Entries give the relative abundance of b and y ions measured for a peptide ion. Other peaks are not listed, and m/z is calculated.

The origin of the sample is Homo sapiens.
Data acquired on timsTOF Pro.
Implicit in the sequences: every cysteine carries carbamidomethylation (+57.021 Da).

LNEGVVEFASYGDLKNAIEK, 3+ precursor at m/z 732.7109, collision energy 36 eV
[357.177 100] [b3]
[228.134 86] [b2]
[728.378 86] [y13^2+]
[654.843 85] [y12^2+]
[619.325 73] [y11^2+]
[574.320 67] [y5]
[842.433 67] [y15^2+]
[414.198 67] [b4]
[815.499 67] [y7]
[276.155 56] [y2]
[1150.610 56] [y10]
[389.239 54] [y3]
[987.547 54] [y9]
[984.999 51] [y18^2+]
[792.899 49] [y14^2+]
[891.967 47] [y16^2+]
[1042.021 47] [y19^2+]
[575.809 44] [y10^2+]
[741.378 36] [b7]
[930.525 35] [y8]
[1025.510 35] [b19^2+]
[513.267 32] [b5]
[702.414 29] [y6]
[1237.642 19] [y11]
[920.478 17] [y17^2+]
[888.446 16] [b8]

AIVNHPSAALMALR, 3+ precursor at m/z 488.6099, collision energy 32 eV
[359.240 100] [y3]
[490.281 61] [y4]
[535.299 51] [b5]
[832.471 48] [y8]
[790.421 40] [b8]
[398.240 36] [b4]
[745.439 31] [y7]
[929.524 23] [y9]
[861.458 8] [b9]

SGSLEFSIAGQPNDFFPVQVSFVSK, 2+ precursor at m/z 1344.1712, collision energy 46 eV
[1610.821 100] [y14]
[821.404 80] [b8]
[666.382 70] [y6]
[892.441 69] [b9]
[567.314 63] [y5]
[480.282 52] [y4]
[1077.521 38] [b11]
[949.463 25] [b10]
[990.562 11] [y9]

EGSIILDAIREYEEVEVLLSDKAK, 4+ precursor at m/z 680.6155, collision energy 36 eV
[1054.050 100] [y18^2+]
[548.304 81] [y5]
[437.274 70] [y8^2+]
[346.245 64] [y3]
[500.271 58] [b5]
[774.472 55] [y7]
[661.388 52] [y6]
[745.380 47] [b13^2+]
[873.540 42] [y8]
[1002.583 36] [y9]
[728.383 23] [b7]
[461.272 18] [y4]

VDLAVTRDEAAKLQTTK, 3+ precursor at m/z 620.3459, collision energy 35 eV
[730.907 100] [y13^2+]
[766.426 75] [y14^2+]
[880.481 71] [y16^2+]
[349.208 69] [y3]
[328.187 65] [b3]
[860.520 44] [y8]
[822.968 41] [y15^2+]
[789.483 40] [y7]

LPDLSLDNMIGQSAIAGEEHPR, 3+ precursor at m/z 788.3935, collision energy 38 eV
[999.482 100] [b9]
[409.231 92] [y3]
[626.307 89] [y12^2+]
[1066.528 89] [y10]
[724.337 85] [y6]
[454.733 81] [y8^2+]
[682.849 77] [y13^2+]
[326.171 75] [b3]
[795.374 75] [y7]
[667.316 66] [y5]
[490.251 64] [y9^2+]
[868.441 60] [b8]
[639.371 58] [b6]
[908.458 58] [y8]
[754.398 56] [b7]
[533.767 54] [y10^2+]
[1194.586 47] [y11]
[538.273 39] [y4]
[526.287 37] [b5]
[1251.608 36] [y12]
[1112.566 19] [b10]

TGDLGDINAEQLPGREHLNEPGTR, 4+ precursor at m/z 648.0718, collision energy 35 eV
[802.419 100] [y14^2+]
[866.940 59] [y15^2+]
[681.847 45] [y12^2+]
[1052.512 45] [y9]
[430.241 40] [y4]
[1102.046 35] [y20^2+]
[786.410 33] [y7]
[673.326 29] [y6]
[959.480 29] [y17^2+]
[274.103 28] [b3]
[1073.535 14] [y19^2+]
[902.458 13] [y16^2+]

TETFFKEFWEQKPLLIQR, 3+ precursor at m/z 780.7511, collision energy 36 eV
[739.482 100] [y6]
[434.292 70] [y7^2+]
[562.843 38] [y9^2+]
[857.986 35] [y13^2+]
[1216.567 34] [b9]
[1055.578 33] [y16^2+]
[370.245 32] [y6^2+]
[1457.826 32] [y11]
[1005.054 30] [y15^2+]
[498.322 29] [y8^2+]
[529.346 29] [y4]
[931.520 26] [y14^2+]
[867.577 22] [y7]
[793.938 20] [y12^2+]
[479.214 19] [b4]
[626.282 19] [b5]
[642.430 17] [y5]
[332.145 16] [b3]
[906.454 14] [b14^2+]
[995.636 12] [y8]
[1345.610 3] [b10]
[1473.668 3] [b11]

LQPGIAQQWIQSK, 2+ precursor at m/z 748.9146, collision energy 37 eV
[475.287 100] [y4]
[396.224 72] [b4]
[1255.679 64] [y11]
[789.425 59] [y6]
[1101.605 55] [y9]
[988.521 51] [y8]
[1158.627 49] [y10]
[362.203 41] [y3]
[708.404 37] [b7]
[917.484 33] [y7]
[661.367 26] [y5]
[580.345 17] [b6]

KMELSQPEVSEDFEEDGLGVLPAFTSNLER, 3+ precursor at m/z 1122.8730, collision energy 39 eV
[1251.091 100] [b23^2+]
[1325.630 84] [y24^2+]
[1303.700 78] [y12]
[1110.504 76] [b20^2+]
[719.368 40] [y6]
[1147.611 23] [y10]
[1034.526 16] [y9]

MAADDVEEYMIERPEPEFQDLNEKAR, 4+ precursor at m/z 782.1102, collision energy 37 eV
[1003.430 100] [b17^2+]
[617.337 83] [y5]
[730.421 76] [y6]
[1133.052 74] [y18^2+]
[1262.095 73] [y20^2+]
[274.122 70] [b3]
[929.458 65] [y15^2+]
[389.149 64] [b4]
[890.382 57] [b15^2+]
[1197.573 56] [y19^2+]
[861.329 54] [b8]
[1051.520 52] [y17^2+]
[986.000 49] [y16^2+]
[560.791 45] [y9^2+]
[786.886 43] [y13^2+]
[504.176 40] [b5]
[1346.670 37] [y11]
[864.937 34] [y14^2+]
[845.448 32] [y7]
[973.506 32] [y8]
[1312.070 22] [b22^2+]
[1024.393 20] [b9]

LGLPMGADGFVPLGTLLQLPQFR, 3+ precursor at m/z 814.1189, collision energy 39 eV
[322.187 100] [y2]
[901.525 100] [y7]
[788.441 68] [y6]
[1058.534 38] [b11]
[547.299 8] [y4]
[959.466 8] [b10]